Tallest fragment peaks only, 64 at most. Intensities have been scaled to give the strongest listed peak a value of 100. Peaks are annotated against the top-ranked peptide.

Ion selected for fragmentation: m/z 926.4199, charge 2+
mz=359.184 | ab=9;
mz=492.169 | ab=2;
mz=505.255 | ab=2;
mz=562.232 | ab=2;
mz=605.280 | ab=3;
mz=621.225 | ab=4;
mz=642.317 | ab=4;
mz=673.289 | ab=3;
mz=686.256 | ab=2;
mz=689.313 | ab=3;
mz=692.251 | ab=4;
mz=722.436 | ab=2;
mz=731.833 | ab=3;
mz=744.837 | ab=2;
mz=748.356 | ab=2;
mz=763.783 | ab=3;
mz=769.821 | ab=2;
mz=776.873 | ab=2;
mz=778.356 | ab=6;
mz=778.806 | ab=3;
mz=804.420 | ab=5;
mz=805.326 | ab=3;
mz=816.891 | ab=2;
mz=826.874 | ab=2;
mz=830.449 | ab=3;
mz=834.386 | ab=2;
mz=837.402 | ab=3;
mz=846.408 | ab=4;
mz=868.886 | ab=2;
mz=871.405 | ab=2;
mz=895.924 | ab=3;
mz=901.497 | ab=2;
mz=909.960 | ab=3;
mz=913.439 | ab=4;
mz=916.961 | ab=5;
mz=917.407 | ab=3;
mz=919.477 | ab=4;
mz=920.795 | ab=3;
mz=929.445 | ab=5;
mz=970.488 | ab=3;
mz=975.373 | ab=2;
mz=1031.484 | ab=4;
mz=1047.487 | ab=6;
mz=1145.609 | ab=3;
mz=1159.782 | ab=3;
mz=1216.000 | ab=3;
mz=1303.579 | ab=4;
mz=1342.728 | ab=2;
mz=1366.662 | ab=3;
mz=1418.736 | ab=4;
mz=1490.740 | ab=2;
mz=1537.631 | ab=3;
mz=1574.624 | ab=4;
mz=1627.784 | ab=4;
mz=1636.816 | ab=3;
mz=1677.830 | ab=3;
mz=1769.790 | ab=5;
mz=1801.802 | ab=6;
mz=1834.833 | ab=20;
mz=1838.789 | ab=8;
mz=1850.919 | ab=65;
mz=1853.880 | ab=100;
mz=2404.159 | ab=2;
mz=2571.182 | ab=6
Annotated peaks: 492.169 b(4), 505.255 y(3), 621.225 b(5), 692.251 b(6), 804.420 y(5), 805.326 b(7), 917.407 p-H2O^2+, 1047.487 y(7)
Interpretation: M[Oxidation]TDQEAIQDLWQW[Oxidation]R (35%)
Neutral mass: 1850.825 Da

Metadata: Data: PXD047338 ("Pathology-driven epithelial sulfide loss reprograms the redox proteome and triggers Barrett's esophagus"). This sample is of Homo sapiens origin. Proteins were subjected to digestion with trypsin. Instrument of acquisition: timsTOF Pro 2.